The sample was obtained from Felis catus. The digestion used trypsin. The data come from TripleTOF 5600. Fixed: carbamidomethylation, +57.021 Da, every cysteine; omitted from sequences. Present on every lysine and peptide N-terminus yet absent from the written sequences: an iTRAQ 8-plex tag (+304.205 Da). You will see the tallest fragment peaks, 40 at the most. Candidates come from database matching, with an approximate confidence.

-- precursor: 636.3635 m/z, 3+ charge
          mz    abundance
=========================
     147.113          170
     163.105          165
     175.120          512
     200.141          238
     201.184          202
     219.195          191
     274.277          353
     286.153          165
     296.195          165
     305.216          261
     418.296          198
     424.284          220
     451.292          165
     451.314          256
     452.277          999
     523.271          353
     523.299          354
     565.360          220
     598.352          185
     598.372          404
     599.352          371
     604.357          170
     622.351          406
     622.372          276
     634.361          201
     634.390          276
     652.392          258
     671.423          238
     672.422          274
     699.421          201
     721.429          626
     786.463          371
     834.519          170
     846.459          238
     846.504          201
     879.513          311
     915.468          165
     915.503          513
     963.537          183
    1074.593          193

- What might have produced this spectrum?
  FISLNIEDGNLLVR
P(correct): 99%
Other possibilities: none found

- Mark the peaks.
  y1 (175.120), a1 (424.284), b1 (452.277), b2 (565.360), b3-H2O (634.390), b3 (652.392), y6 (671.423), b5 (879.513), y8 (915.503)

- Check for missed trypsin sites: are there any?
  It has none.

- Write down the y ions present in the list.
  y1, y6 and y8.

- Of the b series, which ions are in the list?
  b1, b2, b3 and b5.

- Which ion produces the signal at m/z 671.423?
  m/z 671.423 represents y6, namely the last 6 residues (GNLLVR), charge 1+.